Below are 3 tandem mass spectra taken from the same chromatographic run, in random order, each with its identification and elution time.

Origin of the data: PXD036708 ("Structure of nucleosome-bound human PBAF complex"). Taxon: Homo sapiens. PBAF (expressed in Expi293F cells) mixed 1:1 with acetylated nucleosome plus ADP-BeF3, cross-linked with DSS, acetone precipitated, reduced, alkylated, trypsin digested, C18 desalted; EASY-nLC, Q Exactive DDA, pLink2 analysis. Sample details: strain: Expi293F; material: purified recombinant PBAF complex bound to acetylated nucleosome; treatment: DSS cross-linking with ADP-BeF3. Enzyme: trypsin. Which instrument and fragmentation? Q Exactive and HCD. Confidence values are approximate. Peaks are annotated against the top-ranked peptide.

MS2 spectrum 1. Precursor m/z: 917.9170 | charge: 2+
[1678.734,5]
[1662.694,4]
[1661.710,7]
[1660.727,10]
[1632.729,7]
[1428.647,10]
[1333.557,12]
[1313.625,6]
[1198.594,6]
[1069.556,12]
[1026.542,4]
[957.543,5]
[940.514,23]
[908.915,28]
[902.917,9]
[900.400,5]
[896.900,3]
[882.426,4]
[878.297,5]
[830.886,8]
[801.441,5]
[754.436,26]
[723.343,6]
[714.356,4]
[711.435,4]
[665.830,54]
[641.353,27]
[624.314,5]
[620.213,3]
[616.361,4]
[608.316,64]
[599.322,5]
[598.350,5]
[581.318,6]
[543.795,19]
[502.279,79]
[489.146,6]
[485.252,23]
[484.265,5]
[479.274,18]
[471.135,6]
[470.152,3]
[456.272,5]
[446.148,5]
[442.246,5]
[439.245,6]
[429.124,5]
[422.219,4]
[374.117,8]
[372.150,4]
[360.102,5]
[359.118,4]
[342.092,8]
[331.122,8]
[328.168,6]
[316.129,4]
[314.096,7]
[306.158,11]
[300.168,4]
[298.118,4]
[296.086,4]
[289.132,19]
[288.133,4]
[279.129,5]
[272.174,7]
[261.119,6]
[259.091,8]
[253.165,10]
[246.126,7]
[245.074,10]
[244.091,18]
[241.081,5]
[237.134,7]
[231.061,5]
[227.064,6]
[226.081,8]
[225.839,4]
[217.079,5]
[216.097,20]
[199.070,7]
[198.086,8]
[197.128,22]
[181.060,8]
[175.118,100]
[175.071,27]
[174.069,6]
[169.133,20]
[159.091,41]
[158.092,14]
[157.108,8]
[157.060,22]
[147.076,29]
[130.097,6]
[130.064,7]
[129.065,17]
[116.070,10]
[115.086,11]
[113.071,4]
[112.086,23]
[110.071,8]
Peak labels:
y1 +R: 175.118
y2 +M: 306.158
y4 +PV: 502.279
y7 +WLR: 957.543
y7++: 479.274
y8++ +E: 543.795
y9++ +E: 608.316
y10++ +D: 665.830
y11++ +D: 723.343
y13++ +SQ: 830.886
b2 +SS: 175.071
b6: 620.213
b8 +EE: 878.297
b11 +WLR: 1333.557
b14 +PVM: 1660.727
y1-H2O: 157.108
y1-NH3: 158.092
y2-NH3: 289.132
y4-H2O: 484.265
y4-NH3: 485.252
y5-NH3: 641.353
y6-NH3: 754.436
y7-NH3: 940.514
y8-NH3: 1069.556
y9-NH3: 1198.594
y10-NH3: 1313.625
y11-NH3: 1428.647
b2-H2O: 157.060
b3-H2O: 244.091
b4-H2O: 372.150
a2: 147.076
a14: 1632.729
parent-H2O++: 908.915
internal PV-CO: 169.133
internal PV: 197.128
internal SQ-H2O: 198.086
internal SQ: 216.097
internal DE-CO: 217.079
internal DE-H2O: 227.064
internal DD: 231.061
internal EE-H2O: 241.081
internal DE: 245.074
internal EE: 259.091
internal WL-CO: 272.174
internal EW-CO: 288.133
internal EW-H2O: 298.118
internal WL: 300.168
internal EW: 316.129
internal PVM: 328.168
internal SQD: 331.122
internal DDE-H2O: 342.092
internal QDD: 359.118
internal DDE: 360.102
internal DEE: 374.117
internal SQDD: 446.148
internal WLR: 456.272
internal DDEE: 489.146
immonium R-NH3: 112.086
immonium W: 159.091
ID: SSSQDDEEWLRPVMR
Confidence: 0.99
Other possibilities: -
Eluted at 51.0 min

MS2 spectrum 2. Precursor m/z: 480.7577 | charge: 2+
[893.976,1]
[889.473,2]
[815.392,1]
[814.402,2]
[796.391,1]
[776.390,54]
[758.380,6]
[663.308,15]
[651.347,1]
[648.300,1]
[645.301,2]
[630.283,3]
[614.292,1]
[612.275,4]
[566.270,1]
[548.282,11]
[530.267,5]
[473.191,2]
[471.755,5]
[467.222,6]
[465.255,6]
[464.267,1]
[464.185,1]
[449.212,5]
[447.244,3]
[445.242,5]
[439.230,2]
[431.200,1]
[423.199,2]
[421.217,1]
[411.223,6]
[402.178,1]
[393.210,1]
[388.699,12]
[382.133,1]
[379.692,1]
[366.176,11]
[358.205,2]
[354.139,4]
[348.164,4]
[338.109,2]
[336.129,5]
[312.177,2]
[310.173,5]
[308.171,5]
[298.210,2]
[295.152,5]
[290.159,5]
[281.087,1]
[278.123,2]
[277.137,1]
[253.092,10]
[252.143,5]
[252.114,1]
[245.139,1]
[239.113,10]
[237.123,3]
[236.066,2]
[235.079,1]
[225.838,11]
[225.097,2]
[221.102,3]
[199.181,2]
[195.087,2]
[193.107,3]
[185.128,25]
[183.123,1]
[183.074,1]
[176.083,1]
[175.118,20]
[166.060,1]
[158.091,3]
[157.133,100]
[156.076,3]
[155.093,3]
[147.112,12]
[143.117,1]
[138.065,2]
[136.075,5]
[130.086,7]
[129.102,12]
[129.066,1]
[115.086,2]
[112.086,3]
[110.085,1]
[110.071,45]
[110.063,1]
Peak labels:
y1 +K: 147.112
y2 +Y: 310.173
y3 +T: 411.223
y4 +H: 548.282
y5 +D: 663.308
y6 +L: 776.390
y6++: 388.699
y7 +I: 889.473
y7++: 445.242
b2 +AI: 185.128
b3 +L: 298.210
b6 +DHT: 651.347
b7 +Y: 814.402
y1-H2O: 129.102
y1-NH3: 130.086
y3-H2O: 393.210
y4-H2O: 530.267
y5-H2O: 645.301
y6-H2O: 758.380
y6-H2O++: 379.692
b7-H2O: 796.391
a2: 157.133
parent-H2O++: 471.755
internal HT-H2O: 221.102
internal DH-CO: 225.097
internal HT: 239.113
internal DH: 253.092
internal DHT-H2O: 336.129
internal DHT: 354.139
internal LDH: 366.176
internal HTY: 402.178
internal LDHT: 467.222
immonium H: 110.071
immonium Y: 136.075
ID: AILDHTYK
Confidence: 0.99
Other possibilities: -
Eluted at 18.7 min

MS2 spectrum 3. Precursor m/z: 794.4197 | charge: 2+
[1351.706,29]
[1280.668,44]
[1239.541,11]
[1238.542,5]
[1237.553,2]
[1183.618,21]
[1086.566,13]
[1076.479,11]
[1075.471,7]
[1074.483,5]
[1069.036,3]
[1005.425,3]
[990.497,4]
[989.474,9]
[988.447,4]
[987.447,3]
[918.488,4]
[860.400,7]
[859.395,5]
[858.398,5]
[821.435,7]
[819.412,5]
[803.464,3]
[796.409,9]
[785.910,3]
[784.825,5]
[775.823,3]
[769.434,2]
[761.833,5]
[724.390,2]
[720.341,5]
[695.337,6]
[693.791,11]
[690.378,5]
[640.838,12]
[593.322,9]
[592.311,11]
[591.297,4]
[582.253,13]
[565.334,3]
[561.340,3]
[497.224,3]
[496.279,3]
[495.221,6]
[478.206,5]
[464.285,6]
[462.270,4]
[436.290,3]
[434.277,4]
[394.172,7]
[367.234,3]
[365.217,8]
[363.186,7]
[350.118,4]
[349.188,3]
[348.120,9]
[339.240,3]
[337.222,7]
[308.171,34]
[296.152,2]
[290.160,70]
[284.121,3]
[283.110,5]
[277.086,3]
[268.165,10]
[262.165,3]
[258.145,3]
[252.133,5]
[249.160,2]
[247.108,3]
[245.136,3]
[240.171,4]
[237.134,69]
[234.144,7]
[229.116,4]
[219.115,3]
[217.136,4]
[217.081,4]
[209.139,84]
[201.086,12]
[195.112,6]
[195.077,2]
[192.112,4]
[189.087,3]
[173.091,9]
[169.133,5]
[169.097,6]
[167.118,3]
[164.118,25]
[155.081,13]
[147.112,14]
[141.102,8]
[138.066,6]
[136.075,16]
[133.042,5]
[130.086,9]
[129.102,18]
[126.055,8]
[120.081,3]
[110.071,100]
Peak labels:
y1 +K: 147.112
y3 +SE: 363.186
y5 +ID: 591.297
y6 +E: 720.341
y7 +V: 819.412
y10 +PGI: 1086.566
y11 +P: 1183.618
y11++: 592.311
y12 +P: 1280.668
y12++: 640.838
y13 +A: 1351.706
b2 +HV: 237.134
b3 +A: 308.171
b8: 769.434
y1-H2O: 129.102
y1-NH3: 130.086
y2-H2O: 258.145
b3-H2O: 290.160
a2: 209.139
parent-NH3++: 785.910
internal AP-CO: 141.102
internal PG: 155.081
internal PP-CO: 167.118
internal AP: 169.097
internal SE-CO: 189.087
internal PP: 195.112
internal SE: 217.081
internal VE: 229.116
internal PPG: 252.133
internal VAP: 268.165
internal PPPG: 349.188
internal VAPP: 365.217
internal PGIV: 367.234
internal PPPGI: 462.270
internal PPGIV: 464.285
internal PPPGIV: 561.340
immonium H: 110.071
ID: HVAPPPGIVEIDSEK
Confidence: 0.99
Other possibilities: -
Eluted at 44.3 min